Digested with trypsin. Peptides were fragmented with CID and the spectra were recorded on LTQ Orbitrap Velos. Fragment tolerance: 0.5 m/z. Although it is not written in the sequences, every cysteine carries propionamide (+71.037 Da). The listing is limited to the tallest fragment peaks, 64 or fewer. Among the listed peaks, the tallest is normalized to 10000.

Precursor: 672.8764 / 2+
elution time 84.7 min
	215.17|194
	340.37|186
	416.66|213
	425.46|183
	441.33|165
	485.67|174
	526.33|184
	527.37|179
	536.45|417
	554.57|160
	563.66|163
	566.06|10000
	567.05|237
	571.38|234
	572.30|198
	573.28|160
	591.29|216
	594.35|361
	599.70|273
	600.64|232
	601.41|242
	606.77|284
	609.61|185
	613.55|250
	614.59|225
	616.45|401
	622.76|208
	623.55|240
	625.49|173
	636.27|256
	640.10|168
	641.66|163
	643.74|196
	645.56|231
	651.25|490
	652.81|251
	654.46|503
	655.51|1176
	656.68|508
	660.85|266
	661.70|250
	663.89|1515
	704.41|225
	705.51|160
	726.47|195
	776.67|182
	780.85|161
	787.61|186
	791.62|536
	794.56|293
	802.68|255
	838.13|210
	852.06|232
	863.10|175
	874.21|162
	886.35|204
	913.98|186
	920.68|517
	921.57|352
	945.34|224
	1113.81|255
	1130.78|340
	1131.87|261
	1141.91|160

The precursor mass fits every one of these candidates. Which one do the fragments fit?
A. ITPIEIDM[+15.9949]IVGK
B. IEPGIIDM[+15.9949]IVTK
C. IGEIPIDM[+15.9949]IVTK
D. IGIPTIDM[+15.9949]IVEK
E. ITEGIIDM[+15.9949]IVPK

A
Series b and y, matched ions: 11 for A, 3 for B, 2 for C, 2 for D and 5 for E.

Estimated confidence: 0.99
Annotated peaks:
mz,ion
536.45,b(5)-18
566.06,y(10)(2+)
616.45,y(11)(2+)
663.89,precursor-18(2+)
791.62,y(7)
920.68,y(8)
921.57,y(8) iso1
1130.78,y(10)
1131.87,y(10) iso1